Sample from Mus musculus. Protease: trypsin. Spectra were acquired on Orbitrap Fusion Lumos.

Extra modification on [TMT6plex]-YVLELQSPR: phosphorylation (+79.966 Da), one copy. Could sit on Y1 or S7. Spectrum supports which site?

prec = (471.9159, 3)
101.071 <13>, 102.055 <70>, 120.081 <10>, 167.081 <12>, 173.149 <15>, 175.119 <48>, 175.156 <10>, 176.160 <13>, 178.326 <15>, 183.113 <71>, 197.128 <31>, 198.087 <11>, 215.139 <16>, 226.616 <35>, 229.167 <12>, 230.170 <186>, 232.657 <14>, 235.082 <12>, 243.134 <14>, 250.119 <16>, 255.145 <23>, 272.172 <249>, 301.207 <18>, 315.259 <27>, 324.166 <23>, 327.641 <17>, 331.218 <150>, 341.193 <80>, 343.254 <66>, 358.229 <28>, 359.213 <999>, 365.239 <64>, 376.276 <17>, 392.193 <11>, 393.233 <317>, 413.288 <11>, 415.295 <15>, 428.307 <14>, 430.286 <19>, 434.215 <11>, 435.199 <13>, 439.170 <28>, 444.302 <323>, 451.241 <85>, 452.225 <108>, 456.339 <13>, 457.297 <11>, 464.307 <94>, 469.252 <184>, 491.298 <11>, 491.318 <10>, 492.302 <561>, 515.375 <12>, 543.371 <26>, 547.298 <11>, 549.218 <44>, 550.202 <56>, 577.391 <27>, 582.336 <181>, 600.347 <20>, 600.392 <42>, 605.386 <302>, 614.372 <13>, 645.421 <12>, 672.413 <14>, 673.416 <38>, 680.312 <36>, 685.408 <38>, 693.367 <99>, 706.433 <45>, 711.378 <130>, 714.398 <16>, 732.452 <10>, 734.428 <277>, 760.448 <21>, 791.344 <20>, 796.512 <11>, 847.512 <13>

Site = S7; peptide = [TMT6plex]-YVLELQS[Phospho]PR. Modification at S7 explains b1 at 393.233, b2 at 492.302 and b3 at 605.386; modification at Y1 does not.

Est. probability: 99%
Interpreted peaks: {"101.07": "imm. Q", "102.06": "imm. E", "175.12": "y1", "215.14": "int(LE-CO)", "230.17": "whole tag", "243.13": "int(LE)", "255.15": "y2-NH3", "272.17": "y2", "341.19": "y3-H3PO4", "365.24": "a1", "393.23": "b1", "439.17": "y3", "464.31": "a2", "469.25": "y4-H3PO4", "492.30": "b2", "549.22": "y4-H2O", "550.20": "y4-NH3", "577.39": "a3", "582.34": "y5-H3PO4", "605.39": "b3", "680.31": "y5", "706.43": "a4", "711.38": "y6-H3PO4", "734.43": "b4", "791.34": "y6-H2O", "847.51": "b5"}